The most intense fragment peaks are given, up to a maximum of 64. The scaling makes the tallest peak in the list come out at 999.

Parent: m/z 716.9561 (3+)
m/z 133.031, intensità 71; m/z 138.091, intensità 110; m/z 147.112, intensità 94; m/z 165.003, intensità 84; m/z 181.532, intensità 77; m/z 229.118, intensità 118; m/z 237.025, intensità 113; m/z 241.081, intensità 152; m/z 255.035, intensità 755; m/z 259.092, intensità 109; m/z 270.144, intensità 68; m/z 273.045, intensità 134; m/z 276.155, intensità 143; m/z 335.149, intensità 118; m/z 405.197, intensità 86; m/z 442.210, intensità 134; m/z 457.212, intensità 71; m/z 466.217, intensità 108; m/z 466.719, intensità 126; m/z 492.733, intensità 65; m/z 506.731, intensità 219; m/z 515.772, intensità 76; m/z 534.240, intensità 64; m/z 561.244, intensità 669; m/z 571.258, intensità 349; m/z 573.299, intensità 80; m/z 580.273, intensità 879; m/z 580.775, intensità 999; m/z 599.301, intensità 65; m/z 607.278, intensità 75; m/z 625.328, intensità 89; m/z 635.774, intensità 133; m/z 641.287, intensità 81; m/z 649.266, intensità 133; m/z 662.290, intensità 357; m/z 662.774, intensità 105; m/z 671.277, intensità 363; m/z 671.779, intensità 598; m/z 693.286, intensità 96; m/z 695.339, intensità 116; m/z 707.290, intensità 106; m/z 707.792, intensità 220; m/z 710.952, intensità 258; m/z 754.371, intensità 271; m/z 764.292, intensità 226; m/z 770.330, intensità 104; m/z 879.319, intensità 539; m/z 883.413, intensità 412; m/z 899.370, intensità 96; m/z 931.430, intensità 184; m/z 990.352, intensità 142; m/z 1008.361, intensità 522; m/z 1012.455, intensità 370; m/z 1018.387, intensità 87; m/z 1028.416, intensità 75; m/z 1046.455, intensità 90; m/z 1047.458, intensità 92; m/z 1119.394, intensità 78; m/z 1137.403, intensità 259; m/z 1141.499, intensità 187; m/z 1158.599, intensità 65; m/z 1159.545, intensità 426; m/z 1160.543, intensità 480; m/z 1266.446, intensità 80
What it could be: {"LPREEEEEEEDDDEEEK": "near certain"}
Theoretical neutral mass: 2147.8502 Da
Mass error: -1.7 ppm
Share of listed intensity explained: 38%
Bonds covered: 13 of 16
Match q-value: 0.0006
Protein: Protein phosphatase 1F (PPM1F, P49593)
Species: Homo sapiens
Neutral mass: 2147.846 Da
Order not shown by the fragments: P2-E5
Fragment assignments: {"147.112": "y1", "276.155": "y2", "405.197": "y3", "442.210": "b7^2", "506.731": "b8^2", "534.240": "y4", "571.258": "b9^2", "625.328": "b5", "635.774": "b10^2", "641.287": "int. PREEE", "649.266": "y5", "693.286": "b11^2", "710.952": "parent-18^3", "754.371": "b6", "764.292": "y6", "770.330": "int. PREEEE", "879.319": "y7", "883.413": "b7", "990.352": "y8-18", "1008.361": "y8", "1012.455": "b8", "1018.387": "y16^2", "1119.394": "y9-18", "1137.403": "y9", "1141.499": "b9", "1266.446": "y10"}

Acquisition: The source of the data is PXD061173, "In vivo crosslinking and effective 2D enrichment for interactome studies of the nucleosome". Source organism: Homo sapiens. The sample: strain: K562; material: whole cells; treatment: in vivo crosslinking with DSBSO; dose: 2 mM DSBSO; extract: DBCO bead affinity enrichment of crosslinked peptides, size exclusion fractionation; fraction: SEC fraction 10. Proteins were proteolysed with trypsin. Spectra were recorded on Orbitrap Eclipse using HCD fragmentation.